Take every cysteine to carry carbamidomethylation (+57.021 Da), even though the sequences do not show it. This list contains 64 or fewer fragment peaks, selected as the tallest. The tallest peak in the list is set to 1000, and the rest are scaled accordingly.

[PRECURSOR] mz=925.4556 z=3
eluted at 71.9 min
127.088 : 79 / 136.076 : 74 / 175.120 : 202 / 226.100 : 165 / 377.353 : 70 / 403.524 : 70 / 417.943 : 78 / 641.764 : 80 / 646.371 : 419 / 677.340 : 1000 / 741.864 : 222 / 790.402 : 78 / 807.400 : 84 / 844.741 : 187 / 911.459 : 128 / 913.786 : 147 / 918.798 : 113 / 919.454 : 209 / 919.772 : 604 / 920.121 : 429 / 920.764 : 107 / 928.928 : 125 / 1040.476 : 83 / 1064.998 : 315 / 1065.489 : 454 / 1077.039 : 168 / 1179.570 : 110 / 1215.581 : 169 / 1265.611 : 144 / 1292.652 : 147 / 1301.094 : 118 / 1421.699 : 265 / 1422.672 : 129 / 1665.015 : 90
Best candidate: IENHEGVRRFDEIMEASDGIMVAR, 0.90
Species: Pogona vitticeps
Observed mass: 2773.345 Da
Assignments:
127.088 : 79 = unassigned / 136.076 : 74 = unassigned / 175.120 : 202 = y1 / 226.100 : 165 = unassigned / 377.353 : 70 = unassigned / 403.524 : 70 = unassigned / 417.943 : 78 = unassigned / 641.764 : 80 = unassigned / 646.371 : 419 = y6 / 677.340 : 1000 = b11^2 / 741.864 : 222 = b12^2 / 790.402 : 78 = unassigned / 807.400 : 84 = unassigned / 844.741 : 187 = unassigned / 911.459 : 128 = y16-18^2 / 913.786 : 147 = unassigned / 918.798 : 113 = unassigned / 919.454 : 209 = y9 / 919.772 : 604 = parent-17^3 / 920.121 : 429 = unassigned / 920.764 : 107 = unassigned / 928.928 : 125 = unassigned / 1040.476 : 83 = unassigned / 1064.998 : 315 = b18^2 / 1065.489 : 454 = unassigned / 1077.039 : 168 = unassigned / 1179.570 : 110 = y11 / 1215.581 : 169 = b21^2 / 1265.611 : 144 = unassigned / 1292.652 : 147 = y12 / 1301.094 : 118 = unassigned / 1421.699 : 265 = y13 / 1422.672 : 129 = unassigned / 1665.015 : 90 = unassigned

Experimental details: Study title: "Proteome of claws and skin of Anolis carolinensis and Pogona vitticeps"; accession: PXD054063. Organisms in this study: Anolis carolinensis and Pogona vitticeps. Tissue lysed in urea/thiourea/CHAPSO/DTT at 70 °C, homogenized, reduced, alkylated, SP3 bead cleanup, trypsin/LysC digestion, SPE; nano-LC Ultimate 3000 with Orbitrap Exploris 480 and FAIMS. Experimental condition: material: back skin. Digestion of the proteins employed trypsin. MS instrument: Orbitrap Exploris 480 | fragmentation: HCD.